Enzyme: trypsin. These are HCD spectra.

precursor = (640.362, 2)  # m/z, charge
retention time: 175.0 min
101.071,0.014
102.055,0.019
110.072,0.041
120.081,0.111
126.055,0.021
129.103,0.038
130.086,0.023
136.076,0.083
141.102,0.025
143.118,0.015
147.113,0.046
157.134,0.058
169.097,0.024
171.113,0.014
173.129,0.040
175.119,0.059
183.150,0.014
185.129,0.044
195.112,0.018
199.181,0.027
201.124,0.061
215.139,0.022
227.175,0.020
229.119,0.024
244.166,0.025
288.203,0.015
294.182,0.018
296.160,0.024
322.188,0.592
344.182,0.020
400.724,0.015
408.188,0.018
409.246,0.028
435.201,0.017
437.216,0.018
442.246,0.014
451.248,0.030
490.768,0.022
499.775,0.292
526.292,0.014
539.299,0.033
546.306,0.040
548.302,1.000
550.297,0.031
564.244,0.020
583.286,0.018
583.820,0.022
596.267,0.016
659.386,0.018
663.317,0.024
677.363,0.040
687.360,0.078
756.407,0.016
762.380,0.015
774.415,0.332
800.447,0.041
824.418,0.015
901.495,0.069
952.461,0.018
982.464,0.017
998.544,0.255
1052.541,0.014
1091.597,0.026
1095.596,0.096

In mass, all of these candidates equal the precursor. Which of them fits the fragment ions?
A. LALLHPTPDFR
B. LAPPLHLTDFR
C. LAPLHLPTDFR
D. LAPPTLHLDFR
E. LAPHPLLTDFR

D; LAPPTLHLDFR. Ion matches (b and y): 7 for A, 11 for B, 9 for C, 16 for D and 9 for E.

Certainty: confident
Peak assignments:
m/z 175.119: y1
m/z 322.188: y2
m/z 437.216: y3
m/z 550.297: y4
m/z 687.360: y5
m/z 344.182: y5²⁺
m/z 800.447: y6
m/z 400.724: y6²⁺
m/z 901.495: y7
m/z 451.248: y7²⁺
m/z 998.544: y8
m/z 499.775: y8²⁺
m/z 1095.596: y9
m/z 548.302: y9²⁺
m/z 583.820: y10²⁺
m/z 185.129: b2
m/z 442.246: y7-H2O²⁺
m/z 490.768: y8-H2O²⁺
m/z 539.299: y9-H2O²⁺
m/z 157.134: a2
m/z 141.102: internal AP-CO
m/z 169.097: internal AP
m/z 195.112: internal PP
m/z 201.124: internal LD-CO
m/z 215.139: internal TL
m/z 229.119: internal LD
m/z 296.160: internal PPT
m/z 409.246: internal PPTL
m/z 546.306: internal PPTLH
m/z 659.386: internal PPTLHL
m/z 677.363: internal PTLHLD
m/z 110.072: imm. H
m/z 120.081: imm. F